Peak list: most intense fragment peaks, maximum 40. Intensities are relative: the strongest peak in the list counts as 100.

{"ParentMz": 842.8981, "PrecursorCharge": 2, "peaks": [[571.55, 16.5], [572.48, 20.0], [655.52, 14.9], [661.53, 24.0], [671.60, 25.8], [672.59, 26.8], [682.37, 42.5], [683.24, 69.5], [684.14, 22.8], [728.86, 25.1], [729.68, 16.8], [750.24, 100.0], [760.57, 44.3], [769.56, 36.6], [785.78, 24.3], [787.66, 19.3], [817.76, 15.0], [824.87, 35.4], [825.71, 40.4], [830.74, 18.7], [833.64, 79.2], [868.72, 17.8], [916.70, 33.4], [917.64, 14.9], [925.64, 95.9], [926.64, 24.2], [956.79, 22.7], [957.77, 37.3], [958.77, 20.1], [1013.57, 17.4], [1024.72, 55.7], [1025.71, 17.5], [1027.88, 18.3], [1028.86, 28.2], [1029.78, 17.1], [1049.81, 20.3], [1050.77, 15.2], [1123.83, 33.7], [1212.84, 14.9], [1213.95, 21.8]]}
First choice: DAPMFVVGVNESEYK, very high
Theoretical neutral mass: 1683.7814 Da | Precursor mass error: +0.1 ppm | Matched intensity: 50% | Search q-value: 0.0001
Peak labels: {"y13++": 750.24, "y8": 925.64, "parent-H2O++": 833.64, "y9": 1024.72, "b7": 760.57, "y6": 769.56, "y10": 1123.83, "b9": 916.70, "y14++": 785.78, "y8 13C": 926.64, "b6": 661.53, "y7": 868.72, "y9 13C": 1025.71, "b9 13C": 917.64, "y5": 655.52}

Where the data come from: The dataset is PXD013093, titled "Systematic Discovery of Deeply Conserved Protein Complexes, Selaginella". Organism of origin: Selaginella moellendorffii. Proteolytic enzyme: trypsin. The instrument in this experiment was Orbitrap Fusion Lumos. Fragments were measured at unit resolution, so match them within 0.5 m/z.